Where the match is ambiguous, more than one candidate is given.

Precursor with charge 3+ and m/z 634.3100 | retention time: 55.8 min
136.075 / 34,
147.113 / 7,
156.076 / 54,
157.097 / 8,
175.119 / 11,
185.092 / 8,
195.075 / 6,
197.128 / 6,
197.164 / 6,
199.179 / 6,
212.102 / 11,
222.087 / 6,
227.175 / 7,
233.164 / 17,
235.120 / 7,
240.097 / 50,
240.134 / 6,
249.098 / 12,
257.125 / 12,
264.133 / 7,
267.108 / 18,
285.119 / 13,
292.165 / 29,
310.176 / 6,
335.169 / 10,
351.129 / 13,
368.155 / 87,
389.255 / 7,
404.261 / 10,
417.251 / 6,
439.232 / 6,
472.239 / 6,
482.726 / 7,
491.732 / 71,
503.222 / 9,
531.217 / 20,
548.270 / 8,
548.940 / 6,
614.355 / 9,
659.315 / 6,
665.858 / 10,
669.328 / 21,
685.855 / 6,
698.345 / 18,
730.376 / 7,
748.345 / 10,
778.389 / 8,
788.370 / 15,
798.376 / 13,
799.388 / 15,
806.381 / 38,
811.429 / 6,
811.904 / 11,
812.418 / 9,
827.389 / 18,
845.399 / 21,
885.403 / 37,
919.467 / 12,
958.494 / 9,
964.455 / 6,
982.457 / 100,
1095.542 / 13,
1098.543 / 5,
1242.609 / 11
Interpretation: [-17.0265]-QQQYKFLPSELRDEH (confidence 99%)
PTMs: cyclisation to pyroglutamate on the N-terminus; Molecular formula: C85H125N23O27; Calculated mass: 1899.9115 Da; Cleavages seen: 11 of 14; Species: Homo sapiens; Measured neutral mass: 1899.908 Da; Residues the ladder does not order: Q1-Q2, L11-D13
Ion assignments: 982.46: y8+; 368.16: b3+; 491.73: y8++; 156.08: y1+; 240.10: b2+; 806.38: b6+; 885.40: y7+; 136.08: immonium Y; 292.17: internal YK; 669.33: y5+; 531.22: b4+; 698.35: internal PSELRD; 267.11: y2-H2O+; 788.37: b6-H2O+; 285.12: y2+; 1095.54: y9+; 798.38: y6+; 351.13: b3-NH3+; 257.13: internal QQ; 919.47: b7+; 212.10: a2+; 1242.61: y10+; 335.17: y5++; 503.22: a4+; 548.27: y9++; 157.10: internal PS-CO; 778.39: a6+; 185.09: internal PS; 482.73: y8-H2O++; 389.26: internal KFL; 439.23: internal YKF; 222.09: b2-H2O+; 964.46: y8-H2O+; 659.32: b5+; 685.86: y11++

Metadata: Taxon: Homo sapiens. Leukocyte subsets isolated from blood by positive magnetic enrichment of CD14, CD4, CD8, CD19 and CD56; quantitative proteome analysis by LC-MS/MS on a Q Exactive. Sample conditions: clinical group: rheumatoid arthritis; material: CD14+ monocytes; method: LC-MS/MS Q Exactive. Acquired with HCD fragmentation.